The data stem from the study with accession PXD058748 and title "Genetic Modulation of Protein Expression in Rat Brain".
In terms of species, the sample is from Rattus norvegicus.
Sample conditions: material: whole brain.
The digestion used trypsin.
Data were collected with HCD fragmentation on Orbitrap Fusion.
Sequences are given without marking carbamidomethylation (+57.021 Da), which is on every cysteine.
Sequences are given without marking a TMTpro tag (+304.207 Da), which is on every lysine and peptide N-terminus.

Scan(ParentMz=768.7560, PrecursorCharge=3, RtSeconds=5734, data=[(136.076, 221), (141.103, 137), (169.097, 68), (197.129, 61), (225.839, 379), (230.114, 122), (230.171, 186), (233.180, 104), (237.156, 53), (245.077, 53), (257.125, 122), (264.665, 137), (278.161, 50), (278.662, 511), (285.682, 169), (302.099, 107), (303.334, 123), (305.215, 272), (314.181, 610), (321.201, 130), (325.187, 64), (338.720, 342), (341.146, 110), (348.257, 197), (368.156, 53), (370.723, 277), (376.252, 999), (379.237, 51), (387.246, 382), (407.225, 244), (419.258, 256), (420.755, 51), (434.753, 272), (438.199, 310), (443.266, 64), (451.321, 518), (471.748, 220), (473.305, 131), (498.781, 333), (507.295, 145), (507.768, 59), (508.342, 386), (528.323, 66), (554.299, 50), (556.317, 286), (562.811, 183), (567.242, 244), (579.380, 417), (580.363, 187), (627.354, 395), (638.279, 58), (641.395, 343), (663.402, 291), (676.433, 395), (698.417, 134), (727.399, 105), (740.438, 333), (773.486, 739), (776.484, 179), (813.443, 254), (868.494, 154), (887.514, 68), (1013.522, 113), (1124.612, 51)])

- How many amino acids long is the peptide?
  19 amino acid residues.

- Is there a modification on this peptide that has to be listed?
  No, nothing to report.

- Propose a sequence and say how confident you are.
  APPAGDEALGGYGAPPAGK [very high]

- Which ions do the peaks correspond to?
  376.252  b1
773.486  y5
451.321  y1
579.380  y3
676.433  y4
508.342  y2
387.246  y5++
641.395  b4
338.720  y4++
438.199  internal PPAGD
305.215  tag ion
813.443  b6
567.242  internal PPAGDE
136.076  imm Y
348.257  a1
698.417  b5
473.305  b2
1013.522  b8
341.146  internal PAGD
302.099  internal GDE

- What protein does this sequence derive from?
  Cyclin-dependent kinase 5 regulatory subunit 2 (Cdk5r2, F1M491), residues 28 to 46.

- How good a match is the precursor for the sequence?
  The mass error is +2.4 ppm, as the calculated m/z is 768.7542.

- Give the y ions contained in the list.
  y1, y2, y3, y4 and y5.